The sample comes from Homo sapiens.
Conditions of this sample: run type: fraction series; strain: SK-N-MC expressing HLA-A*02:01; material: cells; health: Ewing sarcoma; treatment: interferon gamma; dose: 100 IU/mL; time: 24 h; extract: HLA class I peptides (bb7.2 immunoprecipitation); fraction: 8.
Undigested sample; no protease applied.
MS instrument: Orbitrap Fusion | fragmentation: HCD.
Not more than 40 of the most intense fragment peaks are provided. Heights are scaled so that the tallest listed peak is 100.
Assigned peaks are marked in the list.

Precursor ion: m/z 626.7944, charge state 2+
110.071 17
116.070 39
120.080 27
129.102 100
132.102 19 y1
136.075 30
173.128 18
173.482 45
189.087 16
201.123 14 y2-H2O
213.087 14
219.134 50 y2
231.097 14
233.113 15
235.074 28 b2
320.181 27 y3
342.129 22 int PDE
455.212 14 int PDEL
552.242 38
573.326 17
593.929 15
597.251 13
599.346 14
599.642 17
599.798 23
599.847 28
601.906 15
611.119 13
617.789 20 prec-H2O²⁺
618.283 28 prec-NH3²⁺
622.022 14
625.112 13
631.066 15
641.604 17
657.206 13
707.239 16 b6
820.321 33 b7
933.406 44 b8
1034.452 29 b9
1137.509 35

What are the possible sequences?
SM[Oxidation]MPDELLTSL
Assignment confidence: 0.95

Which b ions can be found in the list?
b2, b6, b7, b8 and b9.